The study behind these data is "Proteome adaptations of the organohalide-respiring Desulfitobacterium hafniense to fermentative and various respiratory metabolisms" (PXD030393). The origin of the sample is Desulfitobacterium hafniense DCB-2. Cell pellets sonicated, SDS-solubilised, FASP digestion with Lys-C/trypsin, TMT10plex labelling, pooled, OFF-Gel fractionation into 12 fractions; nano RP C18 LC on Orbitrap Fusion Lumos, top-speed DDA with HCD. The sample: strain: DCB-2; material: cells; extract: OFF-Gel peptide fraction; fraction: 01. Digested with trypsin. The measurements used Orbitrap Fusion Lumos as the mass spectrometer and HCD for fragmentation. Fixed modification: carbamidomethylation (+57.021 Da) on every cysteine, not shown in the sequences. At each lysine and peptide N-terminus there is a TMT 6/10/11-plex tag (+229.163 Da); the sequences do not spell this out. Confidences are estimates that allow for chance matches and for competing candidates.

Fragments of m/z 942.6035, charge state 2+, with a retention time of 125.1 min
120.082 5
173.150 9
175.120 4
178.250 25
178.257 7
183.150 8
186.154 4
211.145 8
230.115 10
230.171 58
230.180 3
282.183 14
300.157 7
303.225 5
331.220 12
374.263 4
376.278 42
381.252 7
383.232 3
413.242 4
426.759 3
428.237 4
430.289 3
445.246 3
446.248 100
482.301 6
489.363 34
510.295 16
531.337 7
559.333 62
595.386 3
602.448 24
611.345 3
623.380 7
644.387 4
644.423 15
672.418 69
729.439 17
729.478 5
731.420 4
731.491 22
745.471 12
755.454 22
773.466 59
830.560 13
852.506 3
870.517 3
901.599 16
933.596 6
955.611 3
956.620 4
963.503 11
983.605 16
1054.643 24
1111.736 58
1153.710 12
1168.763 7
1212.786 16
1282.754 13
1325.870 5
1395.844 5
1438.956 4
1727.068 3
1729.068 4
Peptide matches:
1) TDLLTPLAVEILK: 99%
Monoisotopic mass: 1883.1749 Da
Precursor error: +9.3 ppm
Matched intensity: 84%
Bond coverage: 12 of 12
Species: Desulfitobacterium hafniense
Measured neutral mass: 1883.192 Da
Ions assigned: y1 (376.28), y2 (489.36), y3 (602.45), y4 (731.49), y5 (830.56), y6 (901.60), y8 (1111.74), y9 (1212.79), y10 (1325.87), y11 (1438.96), b1 (331.22), b2 (446.25), b3 (559.33), b4 (672.42), b5 (773.47), b6 (870.52), b7 (983.61), b8 (1054.64), b9 (1153.71), b10 (1282.75), b11 (1395.84), b2-H2O (428.24), b5-H2O (755.45), b6-H2O (852.51), a1 (303.23), a3 (531.34), a4 (644.42), a5 (745.47), a7 (955.61), p-H2O++ (933.60), internal PL-CO (183.15), internal PL (211.15), internal PLA (282.18), internal AVE (300.16), internal PLAV (381.25), internal TPLA (383.23), internal LAVE (413.24), internal PLAVE (510.30), internal PLAVEI (623.38), intact tag (230.17)